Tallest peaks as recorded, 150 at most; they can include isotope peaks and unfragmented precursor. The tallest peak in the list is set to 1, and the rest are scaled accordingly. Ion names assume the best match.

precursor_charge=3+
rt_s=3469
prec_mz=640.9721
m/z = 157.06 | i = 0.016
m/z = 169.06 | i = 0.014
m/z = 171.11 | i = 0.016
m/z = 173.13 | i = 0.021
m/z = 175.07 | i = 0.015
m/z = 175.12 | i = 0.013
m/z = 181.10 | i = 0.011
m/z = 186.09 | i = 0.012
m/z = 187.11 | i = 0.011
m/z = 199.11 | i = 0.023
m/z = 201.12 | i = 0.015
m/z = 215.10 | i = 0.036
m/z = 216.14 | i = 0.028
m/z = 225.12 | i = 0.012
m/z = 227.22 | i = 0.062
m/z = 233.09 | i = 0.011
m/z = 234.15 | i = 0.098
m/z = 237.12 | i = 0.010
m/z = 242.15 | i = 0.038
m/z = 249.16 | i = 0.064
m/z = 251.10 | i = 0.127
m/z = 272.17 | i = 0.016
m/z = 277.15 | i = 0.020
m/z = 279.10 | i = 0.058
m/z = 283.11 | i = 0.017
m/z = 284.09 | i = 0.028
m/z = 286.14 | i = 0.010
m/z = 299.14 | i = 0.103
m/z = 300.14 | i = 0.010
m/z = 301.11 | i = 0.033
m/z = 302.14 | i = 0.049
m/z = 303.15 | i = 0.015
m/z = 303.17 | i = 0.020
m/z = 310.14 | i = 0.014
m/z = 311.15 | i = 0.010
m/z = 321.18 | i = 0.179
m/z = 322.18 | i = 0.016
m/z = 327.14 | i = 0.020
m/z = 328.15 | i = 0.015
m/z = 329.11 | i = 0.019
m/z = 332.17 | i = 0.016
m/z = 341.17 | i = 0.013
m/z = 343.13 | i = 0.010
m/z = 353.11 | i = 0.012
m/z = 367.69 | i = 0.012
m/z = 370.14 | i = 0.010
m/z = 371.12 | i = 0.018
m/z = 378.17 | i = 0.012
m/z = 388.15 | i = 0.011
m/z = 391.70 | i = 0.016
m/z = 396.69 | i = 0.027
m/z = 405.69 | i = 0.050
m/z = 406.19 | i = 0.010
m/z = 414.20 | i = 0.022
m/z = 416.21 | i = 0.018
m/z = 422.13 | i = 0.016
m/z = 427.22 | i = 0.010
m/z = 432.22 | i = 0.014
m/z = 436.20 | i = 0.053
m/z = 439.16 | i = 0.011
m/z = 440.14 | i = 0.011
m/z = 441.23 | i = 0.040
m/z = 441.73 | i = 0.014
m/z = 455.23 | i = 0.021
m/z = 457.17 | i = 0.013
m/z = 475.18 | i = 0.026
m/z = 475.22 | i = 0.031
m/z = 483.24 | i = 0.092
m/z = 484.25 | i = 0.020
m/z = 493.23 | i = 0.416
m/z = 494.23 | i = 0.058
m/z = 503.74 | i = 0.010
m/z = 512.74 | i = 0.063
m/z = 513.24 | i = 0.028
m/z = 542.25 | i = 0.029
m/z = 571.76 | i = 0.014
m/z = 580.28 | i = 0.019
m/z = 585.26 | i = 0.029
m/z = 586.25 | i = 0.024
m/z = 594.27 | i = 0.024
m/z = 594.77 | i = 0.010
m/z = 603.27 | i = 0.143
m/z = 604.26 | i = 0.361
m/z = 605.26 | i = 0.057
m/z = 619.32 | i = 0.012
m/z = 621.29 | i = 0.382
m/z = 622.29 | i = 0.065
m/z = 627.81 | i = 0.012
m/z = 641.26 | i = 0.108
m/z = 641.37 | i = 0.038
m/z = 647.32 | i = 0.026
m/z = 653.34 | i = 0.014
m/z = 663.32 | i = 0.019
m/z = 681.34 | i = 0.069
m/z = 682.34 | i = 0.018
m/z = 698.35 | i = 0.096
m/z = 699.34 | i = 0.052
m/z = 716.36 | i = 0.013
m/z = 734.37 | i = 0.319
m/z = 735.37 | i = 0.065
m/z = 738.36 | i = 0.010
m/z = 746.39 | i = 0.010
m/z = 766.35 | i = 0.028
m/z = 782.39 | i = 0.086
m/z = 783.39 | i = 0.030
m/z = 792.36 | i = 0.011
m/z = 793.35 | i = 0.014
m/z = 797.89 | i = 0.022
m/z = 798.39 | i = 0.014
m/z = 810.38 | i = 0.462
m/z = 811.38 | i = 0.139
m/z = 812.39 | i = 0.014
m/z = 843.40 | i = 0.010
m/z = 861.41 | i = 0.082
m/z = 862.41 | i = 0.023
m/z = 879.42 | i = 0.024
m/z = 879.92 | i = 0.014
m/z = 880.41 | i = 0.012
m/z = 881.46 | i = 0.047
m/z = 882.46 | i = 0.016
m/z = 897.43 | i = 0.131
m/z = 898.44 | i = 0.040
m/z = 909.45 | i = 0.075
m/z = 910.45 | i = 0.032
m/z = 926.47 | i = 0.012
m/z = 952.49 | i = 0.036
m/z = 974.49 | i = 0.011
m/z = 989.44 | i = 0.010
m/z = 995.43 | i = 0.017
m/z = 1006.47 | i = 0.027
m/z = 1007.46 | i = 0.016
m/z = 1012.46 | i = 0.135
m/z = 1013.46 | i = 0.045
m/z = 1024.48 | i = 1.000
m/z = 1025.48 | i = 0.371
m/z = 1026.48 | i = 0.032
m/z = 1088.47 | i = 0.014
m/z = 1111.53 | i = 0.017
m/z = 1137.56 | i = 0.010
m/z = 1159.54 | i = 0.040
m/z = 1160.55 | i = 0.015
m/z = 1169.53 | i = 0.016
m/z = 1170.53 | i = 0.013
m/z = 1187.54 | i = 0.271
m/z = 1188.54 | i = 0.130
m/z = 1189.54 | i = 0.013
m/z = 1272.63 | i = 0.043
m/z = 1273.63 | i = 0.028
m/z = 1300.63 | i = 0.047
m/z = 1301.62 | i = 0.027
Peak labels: b8 at 1024.48 | b6 at 810.38 | y5 at 493.23 | y6 at 621.29 | b8 13C at 1025.48 | y6-17 at 604.26 | y7 at 734.37 | b9 at 1187.54 | y3 at 321.18 | y6-18 at 603.27 | b6 13C at 811.38 | y9 at 1012.46 | y8 at 897.43 | b9 13C at 1188.54 | int. DY-28 at 251.10 | a2 at 299.14 | y2 at 234.15 | b3 at 483.24 | a6 at 782.39 | b7 at 909.45 | b5 at 681.34 | y7 13C at 735.37 | y6 13C at 622.29 | int. YL-28 at 249.16 | b8^2+ at 512.74 | int. DY at 279.10 | y5 13C at 494.23 | y6-17 13C at 605.26 | y4 at 436.20 | b6^2+ at 405.69 | y6-18^2+ at 302.14 | a7 at 881.46 | b10 at 1300.63 | y9 13C at 1013.46 | a10 at 1272.63 | y8 13C at 898.44 | a9 at 1159.54 | int. LQ at 242.15 | int. VD at 215.10 | int. QGD at 301.11 | b8 13C2 at 1026.48 | b7 13C at 910.45 | y5-18 at 475.22 | a6 13C at 783.39 | b9-18^2+ at 585.26 | int. PTEVD at 542.25 | b8^2+ 13C at 513.24 | a10 13C at 1273.63 | y2-18 at 216.14 | b6-18^2+ at 396.69 | b10 13C at 1301.62 | b8-18 at 1006.47 | b9^2+ at 594.27 | y15^2+ at 879.42 | int. PT at 199.11 | int. LQGD at 414.20 | y14^2+ at 797.89 | b7^2+ at 455.23 | int. YL at 277.15 | y3-18 at 303.17 | b2 at 327.14 | b5-18 at 663.32 | b5 13C at 682.34 | y9-17 at 995.43 | y10 at 1111.53 | b8-17 at 1007.46 | a7 13C at 882.46 | int. SS-18 at 157.06 | b5-18^2+ at 332.17 | b9-18 at 1169.53 | int. PT-28 at 171.11 | y3 13C at 322.18 | int. SS at 175.07 | a9 13C at 1160.55 | int. PTE at 328.15 | y14^2+ 13C at 798.39 | int. PTE-18 at 310.14 | a5 at 653.34 | b6 13C2 at 812.39 | y15^2+ 13C at 879.92 | b6-17 at 793.35 | b5^2+ at 341.17 | b9 13C2 at 1189.54 | b9-18 13C at 1170.53 | y7-18 at 716.36 | int. QG at 186.09 | y7^2+ at 367.69 | y8-17 at 880.41 | int. VDY at 378.17 | int. VD-28 at 187.11 | int. QGDS at 388.15 | int. PT-18 at 181.10 | b6-18 at 792.36 | int. PTEV at 427.22 | b9^2+ 13C at 594.77 | a2 13C at 300.14 | b6^2+ 13C at 406.19 | b8-18^2+ at 503.74
Putative IDs:
  YYRPTEVDYLQGDSSK 99%
Monoisotopic mass: 1919.8901 Da; Error: +2.3 ppm; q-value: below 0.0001; Protein match: GDP-mannose 4,6 dehydratase (gmds, F1QPT3); Position in protein: 328-343; Precursor neutral mass: 1919.894 Da; Residues the ladder does not order: P4-T5, S15-K16

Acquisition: The sample comes from Danio rerio. Proteins were proteolysed with trypsin. Fragmentation by HCD.